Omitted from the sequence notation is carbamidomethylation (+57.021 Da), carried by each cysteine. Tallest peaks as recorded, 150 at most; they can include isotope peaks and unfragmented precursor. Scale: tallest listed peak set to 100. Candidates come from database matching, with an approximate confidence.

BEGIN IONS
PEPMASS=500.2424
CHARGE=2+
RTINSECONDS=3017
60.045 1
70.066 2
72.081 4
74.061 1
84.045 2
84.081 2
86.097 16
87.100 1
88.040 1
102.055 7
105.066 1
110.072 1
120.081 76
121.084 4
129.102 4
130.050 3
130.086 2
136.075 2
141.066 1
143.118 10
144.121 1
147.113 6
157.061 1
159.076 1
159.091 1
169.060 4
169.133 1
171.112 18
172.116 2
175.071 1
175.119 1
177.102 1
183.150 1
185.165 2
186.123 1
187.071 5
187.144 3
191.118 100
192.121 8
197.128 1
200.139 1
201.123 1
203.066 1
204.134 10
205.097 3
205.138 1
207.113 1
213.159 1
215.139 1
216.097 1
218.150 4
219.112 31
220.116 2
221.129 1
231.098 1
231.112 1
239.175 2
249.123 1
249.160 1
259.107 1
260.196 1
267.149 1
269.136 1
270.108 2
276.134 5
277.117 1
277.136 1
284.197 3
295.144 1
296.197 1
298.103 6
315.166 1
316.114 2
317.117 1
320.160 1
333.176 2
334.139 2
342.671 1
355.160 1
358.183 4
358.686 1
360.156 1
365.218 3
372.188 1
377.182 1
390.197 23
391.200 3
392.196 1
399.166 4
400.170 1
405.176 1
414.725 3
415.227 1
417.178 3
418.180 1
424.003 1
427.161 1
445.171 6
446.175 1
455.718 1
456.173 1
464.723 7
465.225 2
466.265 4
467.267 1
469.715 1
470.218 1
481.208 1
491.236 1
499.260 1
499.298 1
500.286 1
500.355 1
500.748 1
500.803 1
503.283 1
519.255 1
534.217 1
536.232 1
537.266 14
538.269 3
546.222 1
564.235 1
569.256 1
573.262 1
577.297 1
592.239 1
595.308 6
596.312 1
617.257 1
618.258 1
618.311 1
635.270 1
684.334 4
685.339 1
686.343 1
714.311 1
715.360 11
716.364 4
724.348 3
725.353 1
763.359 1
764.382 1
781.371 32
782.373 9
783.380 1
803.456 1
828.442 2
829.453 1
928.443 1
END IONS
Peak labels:
a2: 191.118
imm(F): 120.081
y7: 781.371
b2: 219.112
y7 iso1: 782.373
a2 iso1: 192.121
y8²⁺: 464.723
imm(E): 102.055
y1: 147.113
y5: 595.308
internal-GEE-H2O: 298.103
b3: 276.134
internal-GE: 187.071
y4: 466.265
internal-GE-H2O: 169.060
imm(F) iso1: 121.084
y1-H2O: 129.102
y2: 218.150
internal-FG: 205.097
y3: 365.218
y6: 724.348
y8²⁺ iso1: 465.225
b2 iso1: 220.116
imm(E-H2O): 84.045
y1-NH3: 130.086
internal-GEE: 316.114
internal-FGE: 334.139
imm(K-NH3): 84.081
y5 iso1: 596.312
internal-GE-CO: 159.076
internal-FG-CO: 177.102
b6: 635.270
a4: 377.182
internal-TF-H2O: 231.112
y8-H2O²⁺: 455.718
y7-H2O: 763.359
b4: 405.176
y6 iso1: 725.353
b6-H2O: 617.257
y4 iso1: 467.267
internal-TF: 249.123
y7 iso2: 783.380
y5-H2O: 577.297
y2-H2O: 200.139
imm(T): 74.061
internal-GEE iso1: 317.117
internal-TF-CO: 221.129
y2-NH3: 201.123
y8: 928.443
internal-TFA: 320.160
prec-H2O²⁺: 491.236
b5: 534.217
b3 iso1: 277.136
b6-H2O iso1: 618.258
internal-ET: 231.098
Likeliest peptide: AFGEETFAK
Confidence in the match: confident, 99%
Formula: C46H66N10O15
Theoretical neutral mass: 998.4709 Da
Precursor mass error: -0.7 ppm
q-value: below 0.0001
Protein: Enoyl reductase (CNAG_04652, J9W0J1)
Protein positions: 305-313
Taxon: Cryptococcus neoformans
Residues whose order the peaks leave open: none

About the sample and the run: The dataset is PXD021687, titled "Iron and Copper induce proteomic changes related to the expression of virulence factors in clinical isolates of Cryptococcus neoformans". Sample: Cryptococcus neoformans VNI. Sample conditions: strain: clinical isolate 2807 (VNI); material: cytoplasmic protein extract of yeast cells; medium: minimal medium. The protease here was trypsin. Instrument = Q Exactive HF.